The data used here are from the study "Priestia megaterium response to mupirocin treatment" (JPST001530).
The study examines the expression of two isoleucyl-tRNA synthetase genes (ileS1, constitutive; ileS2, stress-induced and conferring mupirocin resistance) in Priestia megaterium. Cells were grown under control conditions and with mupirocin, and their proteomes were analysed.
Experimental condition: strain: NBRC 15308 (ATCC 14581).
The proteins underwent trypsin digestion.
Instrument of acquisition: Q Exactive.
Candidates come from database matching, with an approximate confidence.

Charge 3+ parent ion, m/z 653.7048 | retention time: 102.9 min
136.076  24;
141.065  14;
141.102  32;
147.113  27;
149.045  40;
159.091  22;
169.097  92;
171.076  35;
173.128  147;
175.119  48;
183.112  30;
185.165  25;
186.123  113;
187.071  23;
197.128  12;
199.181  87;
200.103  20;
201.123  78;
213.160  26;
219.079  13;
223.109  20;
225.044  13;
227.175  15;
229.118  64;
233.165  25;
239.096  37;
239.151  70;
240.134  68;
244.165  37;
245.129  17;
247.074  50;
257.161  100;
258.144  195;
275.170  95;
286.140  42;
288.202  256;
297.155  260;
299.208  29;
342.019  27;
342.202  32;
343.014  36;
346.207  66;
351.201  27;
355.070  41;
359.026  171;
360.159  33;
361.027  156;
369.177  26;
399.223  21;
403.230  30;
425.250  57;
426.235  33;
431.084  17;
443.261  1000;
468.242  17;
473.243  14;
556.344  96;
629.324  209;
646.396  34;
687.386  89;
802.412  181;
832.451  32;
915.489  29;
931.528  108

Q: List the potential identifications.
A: GKLFSIGEVLIDMIPAQK, 99%

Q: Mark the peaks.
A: 147.113 y1, 275.170 y2, 346.207 y3, 443.261 y4, 556.344 y5, 687.386 y6, 802.412 y7, 915.489 y8, 186.123 b2, 299.208 b3, 646.396 b6, 832.451 b8, 931.528 b9, 257.161 y2-H2O, 258.144 y2-NH3, 425.250 y4-H2O, 426.235 y4-NH3, 169.097 b2-NH3, 141.102 b3-H2O^2, 173.128 internal SI-CO, 183.112 internal SI-H2O, 185.165 internal VL-CO, 187.071 internal GE, 199.181 internal LI-CO, 200.103 internal AQ, 201.123 internal SI, 213.160 internal VL, 219.079 internal DM-CO, 227.175 internal LI, 229.118 internal EV, 245.129 internal MI, 247.074 internal DM, 286.140 internal GEV, 297.155 internal PAQ, 342.202 internal EVL, 360.159 internal IDM, 399.223 internal IGEV, 473.243 internal LIDM

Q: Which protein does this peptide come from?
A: PfkB carbohydrate kinase family protein (BG04_3460, A0A0B6AK37), residues 2 to 19.

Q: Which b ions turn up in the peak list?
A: b2, b3, b6, b8 and b9.